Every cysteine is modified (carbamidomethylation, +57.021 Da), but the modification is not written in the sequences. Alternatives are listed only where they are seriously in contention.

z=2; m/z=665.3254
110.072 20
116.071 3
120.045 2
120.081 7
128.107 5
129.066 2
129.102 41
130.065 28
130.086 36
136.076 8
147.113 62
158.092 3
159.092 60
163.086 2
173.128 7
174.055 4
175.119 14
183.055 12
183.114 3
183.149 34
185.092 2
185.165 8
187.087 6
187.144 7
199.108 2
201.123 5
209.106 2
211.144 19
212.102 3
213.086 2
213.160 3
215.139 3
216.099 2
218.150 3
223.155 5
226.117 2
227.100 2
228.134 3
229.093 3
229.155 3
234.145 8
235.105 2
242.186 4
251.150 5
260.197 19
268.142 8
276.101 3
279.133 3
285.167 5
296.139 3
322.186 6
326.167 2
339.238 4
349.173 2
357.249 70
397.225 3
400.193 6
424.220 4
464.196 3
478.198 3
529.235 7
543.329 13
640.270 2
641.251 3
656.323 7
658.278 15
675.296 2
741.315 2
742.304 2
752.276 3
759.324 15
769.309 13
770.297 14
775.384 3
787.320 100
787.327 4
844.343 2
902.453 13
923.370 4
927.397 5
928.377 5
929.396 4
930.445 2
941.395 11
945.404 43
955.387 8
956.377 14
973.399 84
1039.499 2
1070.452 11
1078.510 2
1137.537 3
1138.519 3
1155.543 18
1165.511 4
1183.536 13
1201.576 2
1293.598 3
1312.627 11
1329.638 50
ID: QRDEEEWPLK (0.99)
PTMs: none; Calculated monoisotopic mass: 1328.6361 Da; Error: +0.1 ppm; Share of listed intensity explained: 71%; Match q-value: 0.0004; Measured neutral mass: 1328.636 Da
Labelled peaks: 129.102 y1-H2O; 130.086 y1-NH3; 147.113 y1; 159.092 imm. W; 183.149 int. PL-CO; 211.144 int. PL; 242.186 y2-H2O; 260.197 y2; 268.142 b2-NH3; 285.167 b2; 339.238 y3-H2O; 357.249 y3; 397.225 int. WPL; 400.193 b3; 478.198 b7-H2O^2; 529.235 b4; 543.329 y4; 640.270 b5-H2O; 641.251 b5-NH3; 656.323 precursor-H2O^2; 658.278 b5; 759.324 a6; 769.309 b6-H2O; 770.297 b6-NH3; 787.320 b6; 945.404 a7; 955.387 b7-H2O; 956.377 b7-NH3; 973.399 b7; 1070.452 b8; 1155.543 a9; 1183.536 b9; 1201.576 y9; 1329.638 precursor

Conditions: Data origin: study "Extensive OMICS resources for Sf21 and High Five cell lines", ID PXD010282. Species listed for the study: Spodoptera frugiperda and Trichoplusia ni. Experimental condition: strain: Sf21; material: cells; extract: tryptic peptides, high pH reversed-phase prefractionated; method: MaxQuant Andromeda peak list, HCD FTMS. Digestion of the proteins employed trypsin. Note that fragments of known charge are reported as if singly charged.